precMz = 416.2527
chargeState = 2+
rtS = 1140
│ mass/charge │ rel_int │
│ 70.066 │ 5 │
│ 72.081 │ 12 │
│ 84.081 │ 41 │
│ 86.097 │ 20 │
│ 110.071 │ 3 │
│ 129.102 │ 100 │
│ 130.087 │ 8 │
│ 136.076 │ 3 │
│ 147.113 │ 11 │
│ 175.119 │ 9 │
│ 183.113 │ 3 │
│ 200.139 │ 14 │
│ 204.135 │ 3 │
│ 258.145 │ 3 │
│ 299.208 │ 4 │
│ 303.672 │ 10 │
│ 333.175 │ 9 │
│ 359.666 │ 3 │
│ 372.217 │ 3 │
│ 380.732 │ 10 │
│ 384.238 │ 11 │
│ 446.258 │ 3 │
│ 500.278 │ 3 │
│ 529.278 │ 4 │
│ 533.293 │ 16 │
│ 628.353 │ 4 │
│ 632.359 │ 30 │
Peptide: AKVSIGEK - 0.99
Theoretical neutral mass: 830.4862 Da; Precursor error: +5.6 ppm; Cleavages seen: 6 of 7; Neutral mass: 830.491 Da; Residues whose order the peaks leave open: G6-E7
Peak assignments: 147.113 -> y(1); 333.175 -> y(3); 446.258 -> y(4); 533.293 -> y(5); 632.359 -> y(6); 380.732 -> y(7)++; 200.139 -> b(2); 299.208 -> b(3); 129.102 -> y(1)-H2O; 130.087 -> y(1)-NH3; 258.145 -> y(2)-H2O; 372.217 -> y(7)-NH3++; 183.113 -> b(2)-NH3; 72.081 -> imm(V); 84.081 -> imm(K-NH3); 86.097 -> imm(L/I)

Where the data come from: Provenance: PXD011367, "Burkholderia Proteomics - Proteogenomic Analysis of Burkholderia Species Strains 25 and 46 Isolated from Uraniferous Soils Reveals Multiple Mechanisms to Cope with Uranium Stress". The specimen is from Burkholderia sp. H5.7(2011). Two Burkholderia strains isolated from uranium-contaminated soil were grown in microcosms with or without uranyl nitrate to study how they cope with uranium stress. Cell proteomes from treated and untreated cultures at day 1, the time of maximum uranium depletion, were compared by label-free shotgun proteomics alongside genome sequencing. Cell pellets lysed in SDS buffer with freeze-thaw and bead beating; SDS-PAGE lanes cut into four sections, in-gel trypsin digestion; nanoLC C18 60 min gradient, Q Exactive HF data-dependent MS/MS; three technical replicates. Conditions of this sample: strain: SRS-46; genome: SAMN08567954; material: cells; treatment: untreated (no uranium); dose: 0 µM uranium; time: 1 day; medium: 4 M medium with 0.04% yeast extract. Proteolysis was carried out with trypsin.